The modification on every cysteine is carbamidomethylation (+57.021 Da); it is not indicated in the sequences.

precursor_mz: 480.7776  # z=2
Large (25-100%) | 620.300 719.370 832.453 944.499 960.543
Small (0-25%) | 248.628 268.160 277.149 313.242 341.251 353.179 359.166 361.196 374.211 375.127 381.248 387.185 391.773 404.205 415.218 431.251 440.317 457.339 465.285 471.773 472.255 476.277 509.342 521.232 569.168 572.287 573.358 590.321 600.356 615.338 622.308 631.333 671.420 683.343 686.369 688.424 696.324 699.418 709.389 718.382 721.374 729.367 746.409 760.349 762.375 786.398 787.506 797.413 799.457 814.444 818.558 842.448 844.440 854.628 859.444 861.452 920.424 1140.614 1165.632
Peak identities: 341.251 = b3, 375.127 = internal-CVD, 440.317 = b4, 471.773 = precursor-H2O 2+, 472.255 = precursor-NH3 2+, 521.232 = y4, 600.356 = b5, 620.300 = y5, 671.420 = a6, 699.418 = b6, 719.370 = y6, 797.413 = b7-NH3, 814.444 = b7, 832.453 = y7, 960.543 = precursor
Candidate sequences:
- KLVVCVDK [0.99]
Modified residues: only the fixed ones; Cleavages seen: 7 of 7; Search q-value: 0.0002; From protein: DUF1750-domain-containing protein (PDIGIT_LOCUS8257, A0A9W4XKE2); Position in protein: 443-450; Neutral mass: 959.541 Da; Order taken from the database: none
Looks chimeric with: ELQNSITR (2+, m/z 480.75): 476.277 = y4, 590.321 = y5, 718.382 = y6, 786.398 = b7

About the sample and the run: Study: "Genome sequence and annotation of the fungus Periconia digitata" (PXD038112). Species: Periconia digitata. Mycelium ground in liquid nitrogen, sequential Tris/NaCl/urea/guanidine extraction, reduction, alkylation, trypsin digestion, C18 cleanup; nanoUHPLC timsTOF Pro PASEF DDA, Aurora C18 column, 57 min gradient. For digestion, trypsin was used. Instrument of acquisition: timsTOF Pro.